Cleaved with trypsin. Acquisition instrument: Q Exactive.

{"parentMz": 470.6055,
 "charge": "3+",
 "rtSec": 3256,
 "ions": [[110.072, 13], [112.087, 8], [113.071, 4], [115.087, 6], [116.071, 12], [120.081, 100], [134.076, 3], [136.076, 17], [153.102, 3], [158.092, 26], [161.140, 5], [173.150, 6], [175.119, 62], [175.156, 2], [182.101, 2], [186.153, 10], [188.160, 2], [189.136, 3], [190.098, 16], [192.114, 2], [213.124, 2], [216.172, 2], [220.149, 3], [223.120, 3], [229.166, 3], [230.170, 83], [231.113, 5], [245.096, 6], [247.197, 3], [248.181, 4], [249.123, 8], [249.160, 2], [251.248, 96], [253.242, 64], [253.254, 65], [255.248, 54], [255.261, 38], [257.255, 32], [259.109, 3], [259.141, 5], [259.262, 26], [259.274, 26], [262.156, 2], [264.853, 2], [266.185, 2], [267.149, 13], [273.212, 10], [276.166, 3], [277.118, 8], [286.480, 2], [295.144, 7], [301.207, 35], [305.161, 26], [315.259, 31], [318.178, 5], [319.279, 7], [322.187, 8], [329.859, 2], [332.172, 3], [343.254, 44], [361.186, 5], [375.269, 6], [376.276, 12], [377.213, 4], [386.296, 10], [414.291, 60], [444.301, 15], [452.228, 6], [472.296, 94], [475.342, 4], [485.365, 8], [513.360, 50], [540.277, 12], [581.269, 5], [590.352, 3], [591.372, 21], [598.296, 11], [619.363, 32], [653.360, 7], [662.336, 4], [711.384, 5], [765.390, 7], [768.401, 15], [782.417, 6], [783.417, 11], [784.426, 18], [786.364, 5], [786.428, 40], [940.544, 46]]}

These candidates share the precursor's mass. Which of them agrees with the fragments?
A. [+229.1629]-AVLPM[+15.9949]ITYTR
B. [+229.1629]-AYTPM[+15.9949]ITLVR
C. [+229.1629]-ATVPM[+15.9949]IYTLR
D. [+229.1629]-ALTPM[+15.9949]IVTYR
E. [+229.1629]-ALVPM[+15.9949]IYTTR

E

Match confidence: almost certain
Matched peaks: 230.170 tag ion, 175.119 y(1), 414.291 b(2), 513.360 b(3), 301.207 b(1), 158.092 y(1)-17, 136.076 Y immonium, 540.277 y(4), 386.296 a(2), 273.212 a(1), 112.087 R-17 immonium, 485.365 a(3), 653.360 y(5), 318.178 y(5)-18(2+), 259.141 y(2)-17, 377.213 y(3), 276.166 y(2)